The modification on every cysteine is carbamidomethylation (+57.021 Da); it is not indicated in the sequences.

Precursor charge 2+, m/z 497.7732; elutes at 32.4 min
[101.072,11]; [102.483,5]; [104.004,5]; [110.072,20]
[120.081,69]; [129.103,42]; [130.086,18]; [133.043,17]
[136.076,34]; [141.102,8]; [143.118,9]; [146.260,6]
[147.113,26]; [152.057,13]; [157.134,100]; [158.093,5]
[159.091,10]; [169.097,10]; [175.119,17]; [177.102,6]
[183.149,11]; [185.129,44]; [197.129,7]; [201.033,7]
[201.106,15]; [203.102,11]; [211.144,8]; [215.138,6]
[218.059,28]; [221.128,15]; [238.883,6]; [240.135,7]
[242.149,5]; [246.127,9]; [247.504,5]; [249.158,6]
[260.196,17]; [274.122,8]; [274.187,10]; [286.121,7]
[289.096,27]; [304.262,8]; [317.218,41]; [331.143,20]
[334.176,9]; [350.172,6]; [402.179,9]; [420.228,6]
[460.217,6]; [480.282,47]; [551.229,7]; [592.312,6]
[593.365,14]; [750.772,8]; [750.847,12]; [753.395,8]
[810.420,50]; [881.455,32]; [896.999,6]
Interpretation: LAGCIYGLK
Probability correct: 0.99
Modifications: only the fixed ones; Chemical formula: C45H75N11O12S; Mass error: +0.1 ppm; Explained intensity: 61%; Bond coverage: 8 of 8; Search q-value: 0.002; Cleavage: one end was not made by the enzyme; Order taken from the database: none
Peak labels:
129.103  y1-18
130.086  y1-17
133.043  C(cam) immonium
136.076  Y immonium
147.113  y1
157.134  a2
185.129  b2
218.059  GC internal
242.149  b3
246.127  CI-28 internal
260.196  y2
274.122  CI internal
289.096  AGC internal
317.218  y3
331.143  GCI internal
334.176  IYG internal
402.179  b4
480.282  y4
593.365  y5
753.395  y6
810.420  y7
881.455  y8

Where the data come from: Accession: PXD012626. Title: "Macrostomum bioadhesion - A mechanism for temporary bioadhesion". Source species: Macrostomum lignano. Recorded for this sample: strain: DV1. Digestion was done with trypsin. Recorded with HCD fragmentation (instrument: Q Exactive).